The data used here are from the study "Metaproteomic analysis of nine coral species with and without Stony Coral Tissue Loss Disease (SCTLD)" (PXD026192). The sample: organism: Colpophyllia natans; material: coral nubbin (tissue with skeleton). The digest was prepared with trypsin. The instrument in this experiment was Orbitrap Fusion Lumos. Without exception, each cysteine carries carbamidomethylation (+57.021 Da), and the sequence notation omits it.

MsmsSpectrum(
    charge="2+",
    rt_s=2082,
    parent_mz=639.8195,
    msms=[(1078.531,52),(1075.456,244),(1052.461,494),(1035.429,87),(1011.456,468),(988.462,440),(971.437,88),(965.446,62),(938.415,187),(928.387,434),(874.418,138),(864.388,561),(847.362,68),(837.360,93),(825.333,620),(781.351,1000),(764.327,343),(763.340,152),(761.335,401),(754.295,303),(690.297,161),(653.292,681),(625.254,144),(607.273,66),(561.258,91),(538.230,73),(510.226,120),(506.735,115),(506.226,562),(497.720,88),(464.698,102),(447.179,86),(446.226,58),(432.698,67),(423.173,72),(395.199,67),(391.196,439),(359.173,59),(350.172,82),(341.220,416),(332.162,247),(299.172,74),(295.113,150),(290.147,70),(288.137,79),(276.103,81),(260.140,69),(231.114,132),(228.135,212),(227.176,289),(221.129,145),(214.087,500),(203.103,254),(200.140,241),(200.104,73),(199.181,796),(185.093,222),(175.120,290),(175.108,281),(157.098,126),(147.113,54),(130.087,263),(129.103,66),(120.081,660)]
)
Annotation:
147.113  y1 +K
395.199  y3 +M(ox)T
510.226  y4 +D
625.254  y5 +D
754.295  y6 +E
825.333  y7 +A
938.415  y8 +L
1052.461  y9 +N
227.176  b2 +LI
341.220  b3 +N
129.103  y1-H2O
130.087  y1-NH3
446.226  y4-CH4SO
561.258  y5-CH4SO
690.297  y6-CH4SO
761.335  y7-CH4SO
874.418  y8-CH4SO
988.462  y9-CH4SO
1035.429  y9-NH3
199.181  a2
299.172  int. NLA
Match: LINLAEDDM(ox)TK, confident
PTMs: oxidation on M9
Chemical formula: C53H91N13O21S
Explained intensity: 35%
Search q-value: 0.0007
Observed mass: 1277.624 Da
Order taken from the database: M9-T10